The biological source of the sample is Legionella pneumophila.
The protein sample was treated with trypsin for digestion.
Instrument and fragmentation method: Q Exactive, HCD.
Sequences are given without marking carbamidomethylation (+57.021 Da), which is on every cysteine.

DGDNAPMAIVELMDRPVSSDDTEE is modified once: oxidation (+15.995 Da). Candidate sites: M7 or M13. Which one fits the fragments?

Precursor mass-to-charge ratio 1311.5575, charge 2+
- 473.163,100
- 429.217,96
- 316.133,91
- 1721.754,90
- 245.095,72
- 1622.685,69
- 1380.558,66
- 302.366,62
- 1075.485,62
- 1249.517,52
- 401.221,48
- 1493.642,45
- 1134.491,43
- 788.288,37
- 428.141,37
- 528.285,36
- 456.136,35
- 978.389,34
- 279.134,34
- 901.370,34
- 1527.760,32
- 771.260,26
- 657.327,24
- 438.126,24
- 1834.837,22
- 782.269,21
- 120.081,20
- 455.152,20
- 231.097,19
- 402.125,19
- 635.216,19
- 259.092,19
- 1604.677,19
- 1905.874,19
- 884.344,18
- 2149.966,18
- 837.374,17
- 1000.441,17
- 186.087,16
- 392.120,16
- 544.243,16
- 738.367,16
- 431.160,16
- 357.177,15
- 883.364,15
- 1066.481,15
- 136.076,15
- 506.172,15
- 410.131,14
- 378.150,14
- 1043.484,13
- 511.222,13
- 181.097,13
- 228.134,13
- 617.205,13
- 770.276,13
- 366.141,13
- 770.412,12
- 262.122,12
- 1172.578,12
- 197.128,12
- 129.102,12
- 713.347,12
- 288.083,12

With the modification on M7 there is a fit to y12 at 1380.558, y14 at 1622.685 and y15 at 1721.754; with it on M13 there is not. M7 bears the modification, and the peptide is DGDNAPM(ox)AIVELMDRPVSSDDTEE.

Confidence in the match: 0.99
Assigned peaks: {"186.087": "NA internal", "197.128": "PV internal", "231.097": "TE internal", "245.095": "PM(ox) internal", "259.092": "y2-18", "288.083": "b3", "316.133": "APM(ox) internal", "378.150": "y3", "402.125": "b4", "429.217": "PM(ox)AI internal", "455.152": "b5-18", "456.136": "b5-17", "473.163": "b5", "528.285": "PM(ox)AIV internal", "657.327": "PM(ox)AIVE internal", "770.276": "b8-18", "771.260": "b8-17", "782.269": "y7", "788.288": "b8", "837.374": "b9-64", "883.364": "b9-18", "884.344": "b9-17", "901.370": "b9", "978.389": "y9", "1000.441": "b10", "1043.484": "y19-64^2+", "1066.481": "y19-18^2+", "1075.485": "y19^2+", "1134.491": "y10", "1249.517": "y11", "1380.558": "y12", "1493.642": "y13", "1604.677": "y14-18", "1622.685": "y14", "1721.754": "y15", "1834.837": "y16", "1905.874": "y17", "2149.966": "y19"}